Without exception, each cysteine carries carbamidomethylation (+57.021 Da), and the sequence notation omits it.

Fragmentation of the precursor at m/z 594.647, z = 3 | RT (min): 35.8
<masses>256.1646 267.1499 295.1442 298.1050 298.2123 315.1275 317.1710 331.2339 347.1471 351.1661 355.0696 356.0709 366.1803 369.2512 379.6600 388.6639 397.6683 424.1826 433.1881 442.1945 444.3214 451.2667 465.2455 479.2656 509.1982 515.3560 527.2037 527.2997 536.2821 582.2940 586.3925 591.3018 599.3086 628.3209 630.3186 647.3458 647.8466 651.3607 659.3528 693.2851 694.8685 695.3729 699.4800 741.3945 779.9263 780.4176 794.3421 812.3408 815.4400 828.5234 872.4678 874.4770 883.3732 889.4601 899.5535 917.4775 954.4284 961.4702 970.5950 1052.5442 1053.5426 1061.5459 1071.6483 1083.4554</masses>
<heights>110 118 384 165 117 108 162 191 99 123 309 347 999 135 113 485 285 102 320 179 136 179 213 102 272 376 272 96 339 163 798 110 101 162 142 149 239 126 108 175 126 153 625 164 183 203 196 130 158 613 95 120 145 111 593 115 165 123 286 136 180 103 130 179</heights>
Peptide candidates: {"QADPDPSTAAELAALLAK": "high, 99%"}
Modifications: none
Molecular formula: C77H128N20O28
Theoretical neutral mass: 1780.9207 Da
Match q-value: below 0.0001
Precursor neutral mass: 1780.919 Da
Ion assignments: {"y3 +LAK": 331.2339, "y4 +L": 444.3214, "y5 +A": 515.3560, "y6 +A": 586.3925, "y7 +L": 699.4800, "y8 +E": 828.5234, "y9 +A": 899.5535, "y10 +A": 970.5950, "y11 +T": 1071.6483, "b3 +QAD": 315.1275, "b5 +PD": 527.2037, "b8 +PST": 812.3408, "b9 +A": 883.3732, "b10 +A": 954.4284, "b11 +E": 1083.4554, "b3-NH3": 298.1050, "b5-H2O": 509.1982, "b7-H2O": 693.2851, "b8-H2O": 794.3421, "internal-LAA": 256.1646, "internal-ALL": 298.2123, "internal-LAAL": 369.2512}

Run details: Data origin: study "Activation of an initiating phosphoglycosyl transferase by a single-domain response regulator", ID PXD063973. The sample was taken from Myxococcus xanthus DK 1622. Experimental condition: strain: DK1622 background; material: cells. Enzyme used for proteolysis: trypsin. Mass spectrometer Orbitrap Exploris 480, fragmentation HCD.